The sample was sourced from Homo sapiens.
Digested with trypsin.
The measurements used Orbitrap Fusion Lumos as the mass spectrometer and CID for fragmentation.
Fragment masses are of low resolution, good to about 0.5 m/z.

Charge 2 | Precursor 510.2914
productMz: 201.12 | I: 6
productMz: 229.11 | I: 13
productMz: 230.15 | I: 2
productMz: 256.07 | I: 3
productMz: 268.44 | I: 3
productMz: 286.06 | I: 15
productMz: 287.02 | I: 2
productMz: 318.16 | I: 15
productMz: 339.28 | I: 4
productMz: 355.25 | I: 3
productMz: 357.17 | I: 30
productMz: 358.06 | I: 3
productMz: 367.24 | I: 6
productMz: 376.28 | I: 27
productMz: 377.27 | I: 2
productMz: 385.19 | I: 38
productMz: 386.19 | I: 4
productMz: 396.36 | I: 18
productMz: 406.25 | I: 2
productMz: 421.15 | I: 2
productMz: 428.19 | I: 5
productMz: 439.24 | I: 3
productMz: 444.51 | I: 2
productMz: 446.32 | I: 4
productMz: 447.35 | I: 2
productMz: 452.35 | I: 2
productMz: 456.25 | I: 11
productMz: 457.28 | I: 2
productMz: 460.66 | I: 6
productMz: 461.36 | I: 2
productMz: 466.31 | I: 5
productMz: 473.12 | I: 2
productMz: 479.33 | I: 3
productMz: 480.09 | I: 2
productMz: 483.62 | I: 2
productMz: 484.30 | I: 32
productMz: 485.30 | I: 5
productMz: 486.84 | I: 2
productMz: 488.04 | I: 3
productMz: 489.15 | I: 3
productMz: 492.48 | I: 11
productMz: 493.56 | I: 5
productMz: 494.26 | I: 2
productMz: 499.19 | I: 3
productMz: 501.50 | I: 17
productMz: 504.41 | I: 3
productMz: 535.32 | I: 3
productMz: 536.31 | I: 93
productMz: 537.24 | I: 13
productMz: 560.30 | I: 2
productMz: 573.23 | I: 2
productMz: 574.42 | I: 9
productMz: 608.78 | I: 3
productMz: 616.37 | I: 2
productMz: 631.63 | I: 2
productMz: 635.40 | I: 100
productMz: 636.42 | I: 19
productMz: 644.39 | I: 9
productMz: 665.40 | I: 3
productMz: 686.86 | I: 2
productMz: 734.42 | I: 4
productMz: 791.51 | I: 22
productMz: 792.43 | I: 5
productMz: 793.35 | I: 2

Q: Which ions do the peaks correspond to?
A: y1 +K[+229.1629] (376.28); y2 +C[+57.0215] (536.31); y3 +V (635.40); y4 +V (734.42); y5 +G (791.51); y5 2+ (396.36); b2 +VE (229.11); b3 +G (286.06); b4 +V (385.19); b5 +V (484.30); b6 +C[+57.0215] (644.39); b4-H2O (367.24); b5-H2O (466.31); a2 (201.12); a4 (357.17); a5 (456.25); prec-H2O 2+ (501.50); y1 13C (377.27); b4 13C (386.19); b5 13C (485.30); y2 13C (537.24); y3 13C (636.42); y5 13C (792.43)

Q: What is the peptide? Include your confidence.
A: VEGVVC[+57.0215]K[+229.1629] [very strong, 99%]